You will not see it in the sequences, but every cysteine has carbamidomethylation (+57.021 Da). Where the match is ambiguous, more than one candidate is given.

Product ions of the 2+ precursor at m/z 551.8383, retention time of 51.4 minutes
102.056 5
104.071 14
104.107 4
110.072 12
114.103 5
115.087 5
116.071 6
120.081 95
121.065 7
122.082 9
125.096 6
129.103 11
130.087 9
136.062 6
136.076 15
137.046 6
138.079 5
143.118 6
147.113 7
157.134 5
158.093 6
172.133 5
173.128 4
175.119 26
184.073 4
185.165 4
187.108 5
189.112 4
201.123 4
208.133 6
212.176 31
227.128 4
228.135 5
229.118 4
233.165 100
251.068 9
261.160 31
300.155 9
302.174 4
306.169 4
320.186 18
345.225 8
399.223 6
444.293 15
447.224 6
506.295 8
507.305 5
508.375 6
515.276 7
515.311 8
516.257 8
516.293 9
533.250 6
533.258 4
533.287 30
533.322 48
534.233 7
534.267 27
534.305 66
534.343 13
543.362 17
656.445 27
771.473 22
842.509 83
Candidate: FIADLVVGLR
Conf.: high
Modified residues: none; Chemical formula: C52H87N13O13; Monoisotopic mass: 1101.6546 Da; Precursor mass error: +6.7 ppm; Bonds covered: 7 of 9; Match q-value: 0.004; Measured neutral mass: 1101.662 Da
Annotation: {"120.081": "imm(F)", "158.093": "y1-NH3", "175.119": "y1", "201.123": "int. DL-CO", "229.118": "int. DL", "233.165": "a2", "261.160": "b2", "300.155": "int. IAD", "345.225": "y3", "399.223": "int. ADLV", "444.293": "y4", "447.224": "b4", "543.362": "y5", "656.445": "y6", "771.473": "y7", "842.509": "y8"}

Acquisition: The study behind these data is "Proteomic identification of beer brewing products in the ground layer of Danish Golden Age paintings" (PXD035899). Palaeoproteomic analysis of the ground layer of canvas paintings from the Danish Golden Age, to identify the protein-based materials used. Samples from ten paintings were digested and measured by LC-MS/MS alongside laboratory blanks, and the data were also processed with a metabolomics workflow. Sample details: material: painting ground layer (canvas). Digestion protease: trypsin. Fragmentation by HCD; spectra measured on Q Exactive HF.